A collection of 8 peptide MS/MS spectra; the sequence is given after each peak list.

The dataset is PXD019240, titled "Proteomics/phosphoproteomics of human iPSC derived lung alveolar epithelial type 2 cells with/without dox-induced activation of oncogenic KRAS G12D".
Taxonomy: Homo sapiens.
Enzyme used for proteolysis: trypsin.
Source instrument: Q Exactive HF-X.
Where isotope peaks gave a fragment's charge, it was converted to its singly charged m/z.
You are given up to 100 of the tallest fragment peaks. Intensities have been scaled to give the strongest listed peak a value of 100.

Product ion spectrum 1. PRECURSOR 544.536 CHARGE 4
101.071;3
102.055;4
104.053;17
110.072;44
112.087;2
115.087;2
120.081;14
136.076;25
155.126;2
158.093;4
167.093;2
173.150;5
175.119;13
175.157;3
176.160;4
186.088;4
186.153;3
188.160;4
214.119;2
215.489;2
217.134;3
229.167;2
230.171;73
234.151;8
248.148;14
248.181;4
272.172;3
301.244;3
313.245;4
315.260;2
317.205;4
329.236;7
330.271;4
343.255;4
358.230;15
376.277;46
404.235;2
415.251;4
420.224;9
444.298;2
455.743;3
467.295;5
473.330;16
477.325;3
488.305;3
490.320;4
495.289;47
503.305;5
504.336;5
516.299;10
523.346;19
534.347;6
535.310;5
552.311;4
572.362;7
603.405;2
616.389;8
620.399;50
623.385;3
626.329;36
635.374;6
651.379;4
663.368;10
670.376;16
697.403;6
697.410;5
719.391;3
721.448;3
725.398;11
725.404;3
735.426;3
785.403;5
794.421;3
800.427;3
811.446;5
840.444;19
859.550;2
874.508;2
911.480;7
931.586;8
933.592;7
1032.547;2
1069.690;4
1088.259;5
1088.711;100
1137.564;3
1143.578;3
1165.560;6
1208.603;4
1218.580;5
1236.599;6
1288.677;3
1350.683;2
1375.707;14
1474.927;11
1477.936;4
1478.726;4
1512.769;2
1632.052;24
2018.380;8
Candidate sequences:
1. (tmt)-QGTFHSQQALEYGTK(tmt) plus a sodium ion in place of a proton (+21.982 Da), site not determined (0.90)
Protein: Succinate--CoA ligase [ADP/GDP-forming] subunit alpha, mitochondrial (SUCLG1, P53597)
Peaks accounted for:
101.07,imm Q
110.07,imm H
120.08,imm F
136.08,imm Y
230.17,cleaved tag
358.23,b1
376.28,y1
415.25,b2
477.33,y2
488.31,a3
516.30,b3
534.35,y3
635.37,a4
663.37,b4
697.41,y4
800.43,b5
1032.55,y7
1143.58,b8
1288.68,y9
1375.71,y10
1478.73,b11
1512.77,y11

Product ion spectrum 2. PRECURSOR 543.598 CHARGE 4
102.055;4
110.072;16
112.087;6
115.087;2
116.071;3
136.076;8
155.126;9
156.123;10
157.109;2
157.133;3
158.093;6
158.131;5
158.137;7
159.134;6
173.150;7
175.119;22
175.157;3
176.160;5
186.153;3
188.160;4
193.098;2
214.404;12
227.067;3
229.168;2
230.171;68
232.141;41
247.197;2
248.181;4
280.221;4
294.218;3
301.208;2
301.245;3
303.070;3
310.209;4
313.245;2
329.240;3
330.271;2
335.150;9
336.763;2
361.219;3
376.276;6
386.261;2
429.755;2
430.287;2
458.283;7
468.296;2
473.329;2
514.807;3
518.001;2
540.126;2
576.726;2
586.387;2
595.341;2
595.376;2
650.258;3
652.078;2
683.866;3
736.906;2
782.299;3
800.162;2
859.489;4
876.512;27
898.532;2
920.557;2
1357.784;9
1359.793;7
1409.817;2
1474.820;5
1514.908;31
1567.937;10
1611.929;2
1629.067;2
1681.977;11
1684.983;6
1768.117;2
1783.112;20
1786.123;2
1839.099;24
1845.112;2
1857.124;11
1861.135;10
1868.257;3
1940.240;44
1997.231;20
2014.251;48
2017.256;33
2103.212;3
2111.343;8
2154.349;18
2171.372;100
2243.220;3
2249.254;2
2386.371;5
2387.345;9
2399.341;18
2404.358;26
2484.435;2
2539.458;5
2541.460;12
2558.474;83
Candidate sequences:
1. (tmt)-K(tmt)LSEK(tmt)PK(tmt)PN(deam)GR (0.98)
Modified residues: a TMT 6/10/11-plex tag on the N-terminus, a TMT 6/10/11-plex tag on K1, a TMT 6/10/11-plex tag on K5, a TMT 6/10/11-plex tag on K7 and deamidation on N9
Monoisotopic mass: 2170.3609 Da
Protein: Protein LYRIC (MTDH, Q86UE4)
Peaks accounted for:
102.06,imm E
112.09,imm R-NH3
157.11,y1-H2O
158.09,y1-NH3
175.12,y1
230.17,cleaved tag
232.14,y2
294.22,b1^2
576.73,b7^3
898.53,y6
1567.94,y10-NH3
1940.24,b9
2171.37,prec

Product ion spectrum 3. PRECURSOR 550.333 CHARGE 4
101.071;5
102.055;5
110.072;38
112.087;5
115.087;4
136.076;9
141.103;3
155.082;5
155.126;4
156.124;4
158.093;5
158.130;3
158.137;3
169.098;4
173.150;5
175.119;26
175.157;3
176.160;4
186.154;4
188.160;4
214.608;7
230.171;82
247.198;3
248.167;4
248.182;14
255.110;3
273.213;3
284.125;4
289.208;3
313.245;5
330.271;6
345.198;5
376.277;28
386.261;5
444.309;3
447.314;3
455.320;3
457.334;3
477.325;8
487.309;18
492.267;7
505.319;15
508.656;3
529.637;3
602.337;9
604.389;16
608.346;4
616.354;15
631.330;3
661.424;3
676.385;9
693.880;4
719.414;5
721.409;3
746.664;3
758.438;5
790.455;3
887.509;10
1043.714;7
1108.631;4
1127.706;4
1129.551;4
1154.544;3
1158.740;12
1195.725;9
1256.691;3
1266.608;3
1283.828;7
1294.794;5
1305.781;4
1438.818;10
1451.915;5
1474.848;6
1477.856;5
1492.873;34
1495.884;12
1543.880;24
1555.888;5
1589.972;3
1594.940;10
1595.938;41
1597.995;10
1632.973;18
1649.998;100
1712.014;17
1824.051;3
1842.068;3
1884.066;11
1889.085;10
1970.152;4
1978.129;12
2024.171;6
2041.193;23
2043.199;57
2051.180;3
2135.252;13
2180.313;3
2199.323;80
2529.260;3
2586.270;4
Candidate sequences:
1. K(tmt)EDRPK(tmt)VPADVEK(tmt) (0.85)
2. (tmt)-KEDRPK(tmt)VPADVEK(tmt) (0.10)
Modified residues: a TMT 6/10/11-plex tag on K1, a TMT 6/10/11-plex tag on K6 and a TMT 6/10/11-plex tag on K13
Monoisotopic mass: 2197.3039 Da
Protein: Sorting nexin-30 (SNX30, Q5VWJ9)
Peaks accounted for (first sequence):
102.06,imm E
112.09,imm R-NH3
230.17,cleaved tag
330.27,a1
376.28,y1
487.31,b2
505.32,y2
602.34,b3
604.39,y3
719.41,y4
758.44,b4
790.46,y5
887.51,y6
1195.73,b6-NH3
1294.79,b7-NH3
1594.94,b10
1712.01,y11

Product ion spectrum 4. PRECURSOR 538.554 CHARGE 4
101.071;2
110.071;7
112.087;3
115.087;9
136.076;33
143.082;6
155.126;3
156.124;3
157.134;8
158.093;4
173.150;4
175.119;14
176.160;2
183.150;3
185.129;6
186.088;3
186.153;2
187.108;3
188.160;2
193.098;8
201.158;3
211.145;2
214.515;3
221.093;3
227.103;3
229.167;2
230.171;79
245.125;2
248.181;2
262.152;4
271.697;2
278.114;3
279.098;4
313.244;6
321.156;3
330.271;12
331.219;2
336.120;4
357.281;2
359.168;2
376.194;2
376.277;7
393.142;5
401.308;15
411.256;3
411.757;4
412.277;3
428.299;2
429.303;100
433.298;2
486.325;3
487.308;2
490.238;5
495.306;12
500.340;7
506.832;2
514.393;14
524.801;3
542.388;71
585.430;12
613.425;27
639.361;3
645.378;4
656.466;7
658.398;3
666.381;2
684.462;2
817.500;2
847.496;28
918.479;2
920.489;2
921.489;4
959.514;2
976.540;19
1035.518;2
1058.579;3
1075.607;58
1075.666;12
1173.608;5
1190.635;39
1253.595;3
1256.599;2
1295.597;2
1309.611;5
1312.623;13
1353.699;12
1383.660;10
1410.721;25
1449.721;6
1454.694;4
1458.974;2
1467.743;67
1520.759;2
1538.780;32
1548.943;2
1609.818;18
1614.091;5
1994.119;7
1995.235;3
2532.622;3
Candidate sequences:
1. (tmt)-KALAAGGYDVEK(tmt)NNSR (0.98)
Modified residues: a TMT 6/10/11-plex tag on the N-terminus and a TMT 6/10/11-plex tag on K12
Monoisotopic mass: 2150.1850 Da
Protein: Histone H1.5 (H1-5, P16401)
Peaks accounted for:
112.09,imm R-NH3
115.09,internal AA-CO
136.08,imm Y
143.08,internal AA
157.13,internal AL-CO
158.09,y1-NH3
175.12,y1
185.13,internal AL
186.09,internal AGG
193.10,internal GY-CO
221.09,internal GY
230.17,cleaved tag
245.13,y2-NH3
262.15,y2
271.70,b3^2
278.11,internal GGY
279.10,internal YD
330.27,a1
336.12,internal GYD
359.17,y3-NH3
376.19,y3
393.14,internal GGYD
401.31,a2
412.28,b2-NH3
429.30,b2
487.31,internal EK(tmt)
490.24,y4
514.39,a3
542.39,b3
585.43,a4
613.43,b4
656.47,a5
684.46,b5
847.50,y5
959.51,y6-NH3
976.54,y6
1058.58,b9-H2O
1075.61,y7
1173.61,y8-NH3
1190.64,y8
1353.70,y9
1410.72,y10
1449.72,y11-H2O
1467.74,y11
1520.76,y12-H2O
1538.78,y12
1609.82,y13

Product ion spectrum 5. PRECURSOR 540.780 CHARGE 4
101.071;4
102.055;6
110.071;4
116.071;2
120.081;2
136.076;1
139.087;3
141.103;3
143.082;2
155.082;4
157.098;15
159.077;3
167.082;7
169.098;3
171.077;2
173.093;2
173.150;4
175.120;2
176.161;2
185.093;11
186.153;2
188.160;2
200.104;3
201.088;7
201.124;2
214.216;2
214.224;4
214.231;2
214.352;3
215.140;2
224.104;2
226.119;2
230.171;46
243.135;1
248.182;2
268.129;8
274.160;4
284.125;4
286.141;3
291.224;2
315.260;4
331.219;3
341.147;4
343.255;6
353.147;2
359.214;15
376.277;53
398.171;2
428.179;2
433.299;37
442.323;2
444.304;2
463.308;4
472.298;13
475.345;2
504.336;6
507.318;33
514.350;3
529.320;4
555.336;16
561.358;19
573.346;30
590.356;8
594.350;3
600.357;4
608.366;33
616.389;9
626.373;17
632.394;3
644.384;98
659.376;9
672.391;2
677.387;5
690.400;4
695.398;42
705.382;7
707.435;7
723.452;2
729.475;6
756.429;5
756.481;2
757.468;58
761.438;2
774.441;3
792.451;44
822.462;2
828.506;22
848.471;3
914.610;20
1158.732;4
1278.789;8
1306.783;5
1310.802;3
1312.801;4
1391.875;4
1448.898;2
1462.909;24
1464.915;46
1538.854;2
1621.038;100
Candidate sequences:
1. GPADSLSTAAGAAELSAEGAGK(tmt) (0.90)
Modified residues: a TMT 6/10/11-plex tag on K22
Monoisotopic mass: 2159.0909 Da
Protein: Interferon regulatory factor 2-binding protein 2 (IRF2BP2, Q7Z5L9)
Peaks accounted for:
102.06,imm E
155.08,b2
226.12,b3
230.17,cleaved tag
341.15,b4
376.28,y1
428.18,b5
433.30,y2
504.34,y3
561.36,y4
672.39,y5-H2O
690.40,y5
761.44,y6
848.47,y7

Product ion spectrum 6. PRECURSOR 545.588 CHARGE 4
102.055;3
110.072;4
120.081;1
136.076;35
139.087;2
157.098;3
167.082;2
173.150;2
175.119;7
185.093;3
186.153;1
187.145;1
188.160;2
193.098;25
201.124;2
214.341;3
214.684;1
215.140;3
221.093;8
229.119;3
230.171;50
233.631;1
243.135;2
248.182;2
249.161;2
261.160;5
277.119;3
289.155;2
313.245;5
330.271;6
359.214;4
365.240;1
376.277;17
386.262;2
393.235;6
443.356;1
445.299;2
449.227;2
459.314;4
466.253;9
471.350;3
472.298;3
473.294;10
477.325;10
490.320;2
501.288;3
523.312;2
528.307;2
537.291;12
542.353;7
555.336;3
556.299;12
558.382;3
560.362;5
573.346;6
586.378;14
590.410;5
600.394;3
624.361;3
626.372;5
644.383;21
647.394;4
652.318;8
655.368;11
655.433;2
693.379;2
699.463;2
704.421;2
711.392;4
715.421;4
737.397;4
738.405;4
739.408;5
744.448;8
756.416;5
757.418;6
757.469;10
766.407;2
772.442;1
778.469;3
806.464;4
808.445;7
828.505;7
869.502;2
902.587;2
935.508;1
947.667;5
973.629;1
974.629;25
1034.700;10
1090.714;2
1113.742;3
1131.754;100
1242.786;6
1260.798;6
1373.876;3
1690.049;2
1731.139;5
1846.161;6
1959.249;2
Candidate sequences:
1. GYLDK(tmt)LEPSK(tmt)ITK(tmt) (0.99)
Modified residues: a TMT 6/10/11-plex tag on K5, a TMT 6/10/11-plex tag on K10 and a TMT 6/10/11-plex tag on K13
Monoisotopic mass: 2178.3232 Da
Protein: ATP synthase F(1) complex subunit alpha, mitochondrial (ATP5F1A, P25705)
Peaks accounted for:
102.06,imm E
136.08,imm Y
193.10,a2
221.09,b2
230.17,cleaved tag
376.28,y1
459.31,y2-H2O
477.33,y2
542.35,internal PSK(tmt)
558.38,internal SK(tmt)I
586.38,internal LDK(tmt)
590.41,y3
600.39,internal K(tmt)LE
655.43,internal PSK(tmt)I
699.46,internal LDK(tmt)L
715.42,internal DK(tmt)LE
778.47,a5
806.46,b5
947.67,y4
1034.70,y5
1113.74,y6-H2O
1131.75,y6
1242.79,y7-H2O
1260.80,y7
1373.88,y8
1731.14,y9
1846.16,y10
1959.25,y11

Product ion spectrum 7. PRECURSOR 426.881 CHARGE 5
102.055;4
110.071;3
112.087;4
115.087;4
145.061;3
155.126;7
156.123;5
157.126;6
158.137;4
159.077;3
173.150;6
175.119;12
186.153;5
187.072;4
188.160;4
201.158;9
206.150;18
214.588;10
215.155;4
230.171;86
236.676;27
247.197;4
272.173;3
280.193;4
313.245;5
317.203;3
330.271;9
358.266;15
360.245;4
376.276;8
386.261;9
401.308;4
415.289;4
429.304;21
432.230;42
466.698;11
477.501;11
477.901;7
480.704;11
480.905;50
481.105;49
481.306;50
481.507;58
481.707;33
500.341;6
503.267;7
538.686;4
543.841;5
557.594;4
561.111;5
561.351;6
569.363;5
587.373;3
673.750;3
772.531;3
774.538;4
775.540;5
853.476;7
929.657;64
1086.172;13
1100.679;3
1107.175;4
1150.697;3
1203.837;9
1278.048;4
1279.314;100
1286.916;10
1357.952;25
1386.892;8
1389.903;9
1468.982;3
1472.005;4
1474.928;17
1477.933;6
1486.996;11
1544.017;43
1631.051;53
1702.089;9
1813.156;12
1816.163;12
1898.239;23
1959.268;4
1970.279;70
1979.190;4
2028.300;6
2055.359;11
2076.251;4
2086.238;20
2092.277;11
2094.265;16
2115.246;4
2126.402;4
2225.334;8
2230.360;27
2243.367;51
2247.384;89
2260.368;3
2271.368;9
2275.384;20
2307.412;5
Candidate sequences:
1. (tmt)-KAASGEAK(tmt)PK(tmt)VK(tmt) (0.90)
Modified residues: a TMT 6/10/11-plex tag on the N-terminus, a TMT 6/10/11-plex tag on K8, a TMT 6/10/11-plex tag on K10 and a TMT 6/10/11-plex tag on K12
Monoisotopic mass: 2129.3707 Da
Protein: Histone H1.2 (H1-2, P16403)
Peaks accounted for:
102.06,imm E
206.15,b2-H2O^2
215.16,b2^2
230.17,cleaved tag
330.27,a1
358.27,b1
376.28,y1
401.31,a2
429.30,b2
500.34,b3
569.36,b4-H2O
587.37,b4
929.66,y4
1286.92,y5
1357.95,y6
1468.98,y7-H2O
1487.00,y7
1544.02,y8
1631.05,y9
1702.09,y10

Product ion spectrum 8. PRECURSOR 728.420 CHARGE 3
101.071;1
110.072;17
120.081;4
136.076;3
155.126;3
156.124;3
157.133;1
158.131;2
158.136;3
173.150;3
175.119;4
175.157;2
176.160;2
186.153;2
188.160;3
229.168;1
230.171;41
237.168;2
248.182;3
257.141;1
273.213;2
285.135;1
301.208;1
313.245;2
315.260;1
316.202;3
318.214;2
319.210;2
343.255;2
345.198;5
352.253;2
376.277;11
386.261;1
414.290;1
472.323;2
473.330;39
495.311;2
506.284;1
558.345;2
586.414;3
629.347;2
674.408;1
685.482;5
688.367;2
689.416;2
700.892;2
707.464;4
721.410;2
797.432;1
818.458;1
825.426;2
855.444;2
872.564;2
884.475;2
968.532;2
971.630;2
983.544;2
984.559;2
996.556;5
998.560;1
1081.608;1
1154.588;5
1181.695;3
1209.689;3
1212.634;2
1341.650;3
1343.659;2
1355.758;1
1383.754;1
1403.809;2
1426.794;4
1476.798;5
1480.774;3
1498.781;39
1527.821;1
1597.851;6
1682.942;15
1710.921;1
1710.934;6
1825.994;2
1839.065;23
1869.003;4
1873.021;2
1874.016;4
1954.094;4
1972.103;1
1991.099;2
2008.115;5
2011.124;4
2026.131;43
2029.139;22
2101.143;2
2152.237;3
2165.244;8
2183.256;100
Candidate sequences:
1. (tmt)-DGK(tmt)LVSESSDVLPK(tmt) and a sodium ion in place of a proton (+21.982 Da), position not fixed by the fragments (0.90)
Protein: Keratin, type II cytoskeletal 8 (KRT8, P05787)
Peaks accounted for:
230.17,cleaved tag
237.17,y2^2
345.20,b1
376.28,y1
473.33,y2
586.41,y3
685.48,y4
872.56,b4
971.63,b5
1181.70,a7
1209.69,b7
1212.63,y9
1355.76,a9
1383.75,b9
1480.77,b10-H2O
1498.78,b10
1597.85,b11
1682.94,a12
1710.93,b12
1839.07,y13
2183.26,prec